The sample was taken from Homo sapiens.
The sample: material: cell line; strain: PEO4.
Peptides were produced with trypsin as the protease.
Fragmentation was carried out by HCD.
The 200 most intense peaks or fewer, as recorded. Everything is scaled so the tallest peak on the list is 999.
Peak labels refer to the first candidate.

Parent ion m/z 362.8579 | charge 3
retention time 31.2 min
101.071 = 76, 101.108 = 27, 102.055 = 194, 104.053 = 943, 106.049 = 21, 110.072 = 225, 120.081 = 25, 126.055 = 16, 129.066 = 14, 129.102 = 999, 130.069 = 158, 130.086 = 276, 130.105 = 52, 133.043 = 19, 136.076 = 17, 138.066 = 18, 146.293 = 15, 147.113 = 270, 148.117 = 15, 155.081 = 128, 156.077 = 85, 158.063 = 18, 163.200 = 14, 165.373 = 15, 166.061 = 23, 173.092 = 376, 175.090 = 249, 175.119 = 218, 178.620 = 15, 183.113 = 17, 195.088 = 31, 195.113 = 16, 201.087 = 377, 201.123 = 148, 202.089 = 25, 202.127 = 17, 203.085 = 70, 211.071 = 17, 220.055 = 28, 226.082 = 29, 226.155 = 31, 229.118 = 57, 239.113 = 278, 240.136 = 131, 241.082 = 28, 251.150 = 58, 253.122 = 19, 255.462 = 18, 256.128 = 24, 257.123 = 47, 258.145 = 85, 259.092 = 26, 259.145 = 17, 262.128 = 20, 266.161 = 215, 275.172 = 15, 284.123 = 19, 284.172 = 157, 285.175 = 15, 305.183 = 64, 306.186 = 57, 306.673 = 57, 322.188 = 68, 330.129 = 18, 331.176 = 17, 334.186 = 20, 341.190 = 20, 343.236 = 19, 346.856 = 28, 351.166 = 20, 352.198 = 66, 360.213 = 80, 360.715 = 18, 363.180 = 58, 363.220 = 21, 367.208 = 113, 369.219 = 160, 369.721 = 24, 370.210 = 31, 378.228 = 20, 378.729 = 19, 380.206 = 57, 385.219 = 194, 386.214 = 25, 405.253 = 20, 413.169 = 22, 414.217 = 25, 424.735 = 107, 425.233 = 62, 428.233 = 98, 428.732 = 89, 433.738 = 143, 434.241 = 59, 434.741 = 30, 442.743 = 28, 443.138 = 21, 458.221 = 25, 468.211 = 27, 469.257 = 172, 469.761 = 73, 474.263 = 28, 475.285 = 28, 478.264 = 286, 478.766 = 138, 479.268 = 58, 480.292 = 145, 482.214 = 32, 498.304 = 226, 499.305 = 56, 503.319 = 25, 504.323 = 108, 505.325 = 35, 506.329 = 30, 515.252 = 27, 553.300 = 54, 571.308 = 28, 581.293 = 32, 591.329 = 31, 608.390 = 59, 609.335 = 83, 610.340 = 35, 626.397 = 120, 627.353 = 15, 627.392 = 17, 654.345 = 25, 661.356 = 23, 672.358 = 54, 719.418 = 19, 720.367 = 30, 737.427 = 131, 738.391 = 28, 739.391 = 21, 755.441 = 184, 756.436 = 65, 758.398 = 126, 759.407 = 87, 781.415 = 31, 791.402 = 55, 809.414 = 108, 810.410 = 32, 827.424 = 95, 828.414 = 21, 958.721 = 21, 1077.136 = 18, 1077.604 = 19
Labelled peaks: y1 147.11, y2 284.17, y3 385.22, y4 498.30, y5 626.40, y6 755.44, y6++ 378.23, y7++ 442.74, y8++ 478.26, b2 203.09, y1-H2O 129.10, y1-NH3 130.09, y2-H2O 266.16, y3-H2O 367.21, y4-H2O 480.29, y5-H2O 608.39, y6-H2O 737.43, y6-H2O++ 369.22, y7-H2O++ 433.74, y8-H2O++ 469.26, a2 175.09, int. AE-CO 173.09, int. AE 201.09, int. TH 239.11, int. EK-H2O 240.14, int. EE-H2O 241.08, int. EK 258.15, int. EE 259.09, int. AEE 330.13, int. LTH-H2O 334.19, int. KLT 343.24, int. LTH 352.20, int. AEEK 458.22, imm K 101.11, imm E 102.06, imm M 104.05, imm H 110.07, y1-H2O iso1 130.11, y1 iso1 148.12, int. AE iso1 202.09, int. EK iso1 259.15, y2 iso1 285.18, y6-H2O++ iso1 369.72, y6++ iso1 378.73, y7-H2O++ iso1 434.24, y7-H2O++ iso2 434.74, y8-H2O++ iso1 469.76, y8++ iso1 478.77, y8++ iso2 479.27, y4 iso1 499.31
Hits:
#1 MAEEKLTHK: near certain
Modifications: none
Chemical formula: C46H79N13O15S
Calculated mass: 1085.5539 Da
Taxon: Homo sapiens